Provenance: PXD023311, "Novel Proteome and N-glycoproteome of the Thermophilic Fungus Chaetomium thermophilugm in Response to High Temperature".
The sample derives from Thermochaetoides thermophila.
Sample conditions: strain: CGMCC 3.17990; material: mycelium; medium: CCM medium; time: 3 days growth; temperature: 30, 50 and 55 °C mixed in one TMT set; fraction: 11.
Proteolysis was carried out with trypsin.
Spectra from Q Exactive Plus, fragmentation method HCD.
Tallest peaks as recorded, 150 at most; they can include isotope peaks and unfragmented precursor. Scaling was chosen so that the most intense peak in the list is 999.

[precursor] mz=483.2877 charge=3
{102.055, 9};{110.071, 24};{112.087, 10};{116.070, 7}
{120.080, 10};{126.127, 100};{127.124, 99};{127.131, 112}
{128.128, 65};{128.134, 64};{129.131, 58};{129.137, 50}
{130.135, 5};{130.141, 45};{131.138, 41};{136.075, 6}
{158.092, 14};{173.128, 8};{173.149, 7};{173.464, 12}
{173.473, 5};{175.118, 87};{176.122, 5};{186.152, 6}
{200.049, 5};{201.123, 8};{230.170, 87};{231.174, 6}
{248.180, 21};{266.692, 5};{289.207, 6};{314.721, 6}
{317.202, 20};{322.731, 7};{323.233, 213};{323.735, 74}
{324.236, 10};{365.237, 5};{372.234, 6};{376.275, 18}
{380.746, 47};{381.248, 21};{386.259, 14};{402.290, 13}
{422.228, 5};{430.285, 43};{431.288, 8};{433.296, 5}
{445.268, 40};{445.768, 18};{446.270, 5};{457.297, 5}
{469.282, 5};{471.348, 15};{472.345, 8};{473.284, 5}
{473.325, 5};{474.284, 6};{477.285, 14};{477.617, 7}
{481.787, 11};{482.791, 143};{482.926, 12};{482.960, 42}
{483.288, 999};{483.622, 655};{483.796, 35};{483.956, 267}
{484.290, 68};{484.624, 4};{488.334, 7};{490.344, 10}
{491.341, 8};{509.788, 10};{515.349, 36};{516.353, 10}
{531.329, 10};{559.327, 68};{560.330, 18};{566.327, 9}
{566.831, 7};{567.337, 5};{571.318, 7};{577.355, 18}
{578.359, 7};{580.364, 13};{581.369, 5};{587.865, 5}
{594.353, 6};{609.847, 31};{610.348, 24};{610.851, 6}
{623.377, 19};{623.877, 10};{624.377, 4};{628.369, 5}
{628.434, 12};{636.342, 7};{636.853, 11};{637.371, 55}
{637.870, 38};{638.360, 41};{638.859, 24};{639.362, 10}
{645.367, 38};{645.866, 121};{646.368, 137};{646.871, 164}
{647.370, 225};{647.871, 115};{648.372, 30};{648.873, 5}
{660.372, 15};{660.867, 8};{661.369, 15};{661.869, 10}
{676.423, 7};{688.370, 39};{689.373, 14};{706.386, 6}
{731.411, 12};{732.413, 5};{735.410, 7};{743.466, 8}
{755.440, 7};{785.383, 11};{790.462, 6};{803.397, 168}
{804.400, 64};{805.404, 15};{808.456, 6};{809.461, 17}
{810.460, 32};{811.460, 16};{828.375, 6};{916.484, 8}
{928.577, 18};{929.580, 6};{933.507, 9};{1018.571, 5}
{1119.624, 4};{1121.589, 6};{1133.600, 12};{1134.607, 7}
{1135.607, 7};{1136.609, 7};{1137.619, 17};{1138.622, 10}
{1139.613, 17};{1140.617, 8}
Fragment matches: y1 at 175.118, y2 2+ at 266.692, y3 2+ at 323.233, y4 2+ at 380.746, y5 2+ at 445.268, y6 at 1018.571, y6 2+ at 509.788, y7 2+ at 566.327, b1 at 317.202, b2 at 430.285, b3 at 559.327, b4 at 688.370, b5 at 803.397, b6 at 916.484, b7 2+ at 637.371, y1-NH3 at 158.092, y2-NH3 at 515.349, y3-NH3 at 628.434, y3-NH3 2+ at 314.721, y4-NH3 at 743.466, y4-NH3 2+ at 372.234, b5-H2O at 785.383, b7-H2O 2+ at 628.369, a1 at 289.207, a2 at 402.290, a3 at 531.329, a4 at 660.372, parent-H2O 3+ at 477.285, parent 3+ at 483.288, int. LK[TMT6plex] at 471.348, immonium E at 102.055, immonium R-NH3 at 112.087, intact tag at 230.170, tag reporter at 126.127, tag reporter at 127.124, tag reporter at 127.131, tag reporter at 128.128, tag reporter at 128.134, tag reporter at 129.131, tag reporter at 129.137, tag reporter at 130.135, tag reporter at 130.141, tag reporter at 131.138, y1 isotope at 176.122, intact tag isotope at 231.174, y3 2+ isotope at 323.735, y3 2+ 2nd isotope at 324.236, y4 2+ isotope at 381.248, b2 isotope at 431.288, y5 2+ isotope at 445.768, y5 2+ 2nd isotope at 446.270, parent-H2O 3+ isotope at 477.617, parent 3+ isotope at 483.622, parent 3+ 2nd isotope at 483.956, parent 3+ 3rd isotope at 484.290, y2-NH3 isotope at 516.353, b3 isotope at 560.330, y7 2+ isotope at 566.831, y7 2+ 2nd isotope at 567.337, b7 2+ isotope at 637.870, b4 isotope at 689.373, b5 isotope at 804.400, b5 2nd isotope at 805.404
Hits:
- [TMT6plex]-SIEEDLK[TMT6plex]R (99%)
PTMs: a TMT 6/10/11-plex tag on the N-terminus and a TMT 6/10/11-plex tag on K7 | Chemical formula: C57[13C]8H112N14[15N]2O20 | Calculated mass: 1446.8448 Da | Error: -2.4 ppm | Protein: Uncharacterized protein (CTHT_0064360, G0SEN3) | Precursor neutral mass: 1446.841 Da